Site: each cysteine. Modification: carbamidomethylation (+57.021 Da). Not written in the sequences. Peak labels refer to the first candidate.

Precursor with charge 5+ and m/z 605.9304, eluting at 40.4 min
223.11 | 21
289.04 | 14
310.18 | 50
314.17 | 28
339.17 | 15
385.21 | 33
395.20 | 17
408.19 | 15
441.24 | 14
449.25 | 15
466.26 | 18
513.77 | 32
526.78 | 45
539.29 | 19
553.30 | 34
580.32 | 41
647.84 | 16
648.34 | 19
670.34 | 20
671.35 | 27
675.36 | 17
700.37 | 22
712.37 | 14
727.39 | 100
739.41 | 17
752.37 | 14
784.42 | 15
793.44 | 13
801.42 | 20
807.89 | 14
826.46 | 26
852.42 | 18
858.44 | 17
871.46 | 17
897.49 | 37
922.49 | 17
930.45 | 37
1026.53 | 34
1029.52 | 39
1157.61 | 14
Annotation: 310.18 y(2), 466.26 y(4), 553.30 y(5), 700.37 y(6), 801.42 y(7), 930.45 y(8), 1029.52 y(9), 1157.61 y(10), 647.84 y(11)(2+), 712.37 y(12)(2+), 395.20 internal-EHK, 648.34 y(11)(2+) isotope
Candidate peptides:
1) LIKVHLDKAQQNNVEHKVETFSGVYK picked at isotope +1 (85%)
Mods: none; Elemental formula: C136H218N38O40; Monoisotopic mass: 3023.6193 Da; Backbone bonds with an ion: 10 of 25; From protein: Small ribosomal subunit protein eS7 (RPS7, P62081); Measured neutral mass: 3024.616 Da (M+1 peak)

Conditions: Organism of origin: Homo sapiens. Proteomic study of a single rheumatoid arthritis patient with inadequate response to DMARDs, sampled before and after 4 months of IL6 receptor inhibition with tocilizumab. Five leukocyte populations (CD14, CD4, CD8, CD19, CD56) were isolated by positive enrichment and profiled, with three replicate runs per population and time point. Experimental condition: clinical group: rheumatoid arthritis; material: CD14+ monocytes; method: LC-MS/MS Q Exactive. Digestion: trypsin. The fragments were produced by HCD.